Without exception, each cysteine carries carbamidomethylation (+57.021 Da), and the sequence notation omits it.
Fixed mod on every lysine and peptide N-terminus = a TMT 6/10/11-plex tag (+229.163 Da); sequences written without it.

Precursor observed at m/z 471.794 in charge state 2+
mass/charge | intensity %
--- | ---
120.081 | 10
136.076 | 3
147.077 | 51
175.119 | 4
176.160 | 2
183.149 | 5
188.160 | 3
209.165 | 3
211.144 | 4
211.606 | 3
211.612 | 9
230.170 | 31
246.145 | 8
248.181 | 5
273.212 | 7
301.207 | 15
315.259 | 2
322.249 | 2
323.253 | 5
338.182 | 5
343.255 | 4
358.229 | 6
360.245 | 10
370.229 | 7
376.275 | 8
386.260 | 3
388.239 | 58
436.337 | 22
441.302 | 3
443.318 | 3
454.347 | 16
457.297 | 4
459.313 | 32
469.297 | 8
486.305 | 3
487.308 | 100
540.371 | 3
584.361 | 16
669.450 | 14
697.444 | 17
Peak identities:
y1 +Q: 147.077
y2 +V: 246.145
b1 +A: 301.207
b2 +S: 388.239
b3 +V: 487.308
b4 +P: 584.361
b5 +L: 697.444
b2-H2O: 370.229
b3-H2O: 469.297
a1: 273.212
a2: 360.245
a3: 459.313
a5: 669.450
int(PL-CO): 183.149
int(PL): 211.144
cleaved tag: 230.170
Interpretation: ASVPLVQ
Estimated confidence: almost certain
Competing matches: -
Calculated monoisotopic mass: 941.5749 Da
Matched intensity: 74%
Cleavages seen: 6 of 6
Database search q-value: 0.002
Protein's organism: Mus musculus
Specificity: one end was not made by the enzyme
Order not fixed by the main ion series: none

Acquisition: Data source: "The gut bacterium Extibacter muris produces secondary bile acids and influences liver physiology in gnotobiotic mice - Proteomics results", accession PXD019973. The biological source of the sample is Mus musculus. Sample details: material: liver. The protease here was trypsin. The experiment used Q Exactive HF as its mass spectrometer.